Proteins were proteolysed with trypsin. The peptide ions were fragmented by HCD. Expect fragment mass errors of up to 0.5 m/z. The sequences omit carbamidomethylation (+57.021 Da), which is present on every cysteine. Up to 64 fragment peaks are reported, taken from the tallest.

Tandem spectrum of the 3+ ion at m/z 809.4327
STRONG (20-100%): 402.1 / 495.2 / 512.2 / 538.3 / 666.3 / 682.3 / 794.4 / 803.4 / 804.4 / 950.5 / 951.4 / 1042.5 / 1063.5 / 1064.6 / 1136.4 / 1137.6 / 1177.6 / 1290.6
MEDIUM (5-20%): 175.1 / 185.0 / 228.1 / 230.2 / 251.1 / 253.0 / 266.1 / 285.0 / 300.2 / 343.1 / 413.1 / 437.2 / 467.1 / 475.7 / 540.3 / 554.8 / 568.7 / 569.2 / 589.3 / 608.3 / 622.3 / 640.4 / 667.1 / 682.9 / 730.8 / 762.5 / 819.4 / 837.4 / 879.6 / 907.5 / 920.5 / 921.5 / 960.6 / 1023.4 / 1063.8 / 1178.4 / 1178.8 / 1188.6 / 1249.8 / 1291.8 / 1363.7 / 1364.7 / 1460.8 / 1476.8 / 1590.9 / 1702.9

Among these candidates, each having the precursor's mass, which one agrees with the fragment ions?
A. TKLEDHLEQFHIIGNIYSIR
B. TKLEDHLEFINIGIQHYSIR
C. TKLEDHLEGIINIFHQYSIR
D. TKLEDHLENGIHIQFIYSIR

Option C. Matched fragment ions of the b and y series: 12 for A, 12 for B, 27 for C and 14 for D.

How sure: 99%
Assigned peaks:
175.1  y1
538.3  y4
666.3  y5
803.4  y6
402.1  y6^2
950.5  y7
475.7  y7^2
1063.5  y8
1177.6  y9
589.3  y9^2
1290.6  y10
1460.8  y12
730.8  y12^2
1702.9  y14
920.5  y15^2
1042.5  y17^2
230.2  b2
343.1  b3
837.4  b7
1023.4  b9
512.2  b9^2
1136.4  b10
1249.8  b11
1363.7  b12
682.3  b12^2
1476.8  b13
819.4  b7-18
568.7  b10^2 or y14^3
804.4  y6 M+1
951.4  y7 M+1
1178.4  y9 M+1
1291.8  y10 M+1
1364.7  b12 M+1